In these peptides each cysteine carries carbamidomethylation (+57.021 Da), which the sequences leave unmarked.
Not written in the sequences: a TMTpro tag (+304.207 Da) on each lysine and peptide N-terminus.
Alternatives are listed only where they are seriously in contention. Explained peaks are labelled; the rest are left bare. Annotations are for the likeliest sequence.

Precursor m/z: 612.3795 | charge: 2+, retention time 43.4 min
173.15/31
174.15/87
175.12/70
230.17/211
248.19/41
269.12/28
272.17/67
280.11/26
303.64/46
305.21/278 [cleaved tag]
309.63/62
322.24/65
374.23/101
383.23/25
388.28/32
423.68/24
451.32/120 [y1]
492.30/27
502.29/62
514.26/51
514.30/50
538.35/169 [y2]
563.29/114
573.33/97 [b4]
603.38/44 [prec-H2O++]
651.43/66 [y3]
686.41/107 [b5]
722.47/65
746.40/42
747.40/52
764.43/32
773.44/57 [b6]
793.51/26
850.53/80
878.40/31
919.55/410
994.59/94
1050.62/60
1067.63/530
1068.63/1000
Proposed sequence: GGPGLSK
How sure: leaning
Not ruled out: none
Measured neutral mass: 1222.744 Da

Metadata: Organisms in this study: Homo sapiens and Bos taurus. Sample details: strain: Expi293; material: cell line tryptic peptides; treatment: pooled quench conditions; extract: phosphopeptide enriched (Zr IMAC); pooled channels: Tris, hydroxylamine, methylamine quench. Enzyme used for proteolysis: trypsin. Fragmentation was carried out by HCD, with Orbitrap Ascend as the instrument.